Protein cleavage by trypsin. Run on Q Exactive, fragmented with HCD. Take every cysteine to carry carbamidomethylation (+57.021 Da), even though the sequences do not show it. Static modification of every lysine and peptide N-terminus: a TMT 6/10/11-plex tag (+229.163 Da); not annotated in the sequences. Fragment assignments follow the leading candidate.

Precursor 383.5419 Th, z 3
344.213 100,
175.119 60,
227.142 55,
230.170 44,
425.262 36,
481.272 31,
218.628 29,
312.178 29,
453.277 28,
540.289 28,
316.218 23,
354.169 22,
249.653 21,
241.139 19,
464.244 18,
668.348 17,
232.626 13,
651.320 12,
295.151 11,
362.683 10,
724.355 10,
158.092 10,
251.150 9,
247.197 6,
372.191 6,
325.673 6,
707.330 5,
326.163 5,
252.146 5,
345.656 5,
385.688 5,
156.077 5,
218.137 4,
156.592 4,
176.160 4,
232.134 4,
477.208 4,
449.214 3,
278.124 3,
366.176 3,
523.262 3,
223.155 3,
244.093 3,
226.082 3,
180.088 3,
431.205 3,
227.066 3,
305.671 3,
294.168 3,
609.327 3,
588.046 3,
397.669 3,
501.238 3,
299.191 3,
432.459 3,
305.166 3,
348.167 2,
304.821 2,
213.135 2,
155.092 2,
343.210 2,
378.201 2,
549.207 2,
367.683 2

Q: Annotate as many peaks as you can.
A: 175.119 (y1 +R), 312.178 (y2 +H), 156.592 (y2++), 425.262 (y3 +L), 213.135 (y3++), 540.289 (y4 +D), 668.348 (y5 +Q), 344.213 (b1 +N), 481.272 (b2 +H), 241.139 (b2++), 609.327 (b3 +Q), 305.166 (b3++), 724.355 (b4 +D), 362.683 (b4++), 158.092 (y1-NH3), 294.168 (y2-H2O), 295.151 (y2-NH3), 523.262 (y4-NH3), 651.320 (y5-NH3), 325.673 (y5-H2O++), 326.163 (y5-NH3++), 464.244 (b2-NH3), 232.134 (b2-H2O++), 232.626 (b2-NH3++), 707.330 (b4-NH3), 354.169 (b4-NH3++), 316.218 (a1), 453.277 (a2), 223.155 (internal LH-CO), 244.093 (internal QD), 251.150 (internal LH), 366.176 (internal DLH), 230.170 (whole tag)

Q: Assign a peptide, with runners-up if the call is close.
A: {"NHQDLHR": "confident, 99%"}

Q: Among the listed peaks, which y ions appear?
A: y1, y2, y3, y4 and y5.

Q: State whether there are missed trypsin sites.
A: No, none.

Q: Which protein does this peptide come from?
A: Protein FAM107B (FAM107B, Q9H098), residues 29 to 35.